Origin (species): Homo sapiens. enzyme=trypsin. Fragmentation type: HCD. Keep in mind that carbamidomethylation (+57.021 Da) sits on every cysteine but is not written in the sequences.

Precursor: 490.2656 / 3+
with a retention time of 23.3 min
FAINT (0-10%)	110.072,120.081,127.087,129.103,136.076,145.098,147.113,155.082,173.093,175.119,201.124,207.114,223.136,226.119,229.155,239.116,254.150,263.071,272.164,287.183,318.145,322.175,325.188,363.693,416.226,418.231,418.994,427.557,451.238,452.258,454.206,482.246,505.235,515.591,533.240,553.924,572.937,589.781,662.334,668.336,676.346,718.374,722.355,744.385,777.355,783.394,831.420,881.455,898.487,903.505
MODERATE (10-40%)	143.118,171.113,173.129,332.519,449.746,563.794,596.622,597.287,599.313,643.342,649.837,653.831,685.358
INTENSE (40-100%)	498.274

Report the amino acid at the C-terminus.
That is arginine (R).

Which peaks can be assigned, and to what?
y1: 175.119
y4: 416.226
y9: 898.487
y9^2+: 449.746
y10^2+: 498.274
y11^2+: 563.794
y12^2+: 599.313
y13^2+: 649.837
y14^2+: 685.358
b2: 171.113
b3: 272.164
y9-NH3: 881.455
y14-H2O^2+: 676.346
b3-H2O: 254.150
b4-H2O: 325.188
a2: 143.118
internal PG-CO: 127.087
internal AT-CO: 145.098
internal PG: 155.082
internal AT: 173.093

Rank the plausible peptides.
VATAMPPGTARPGSR [99%]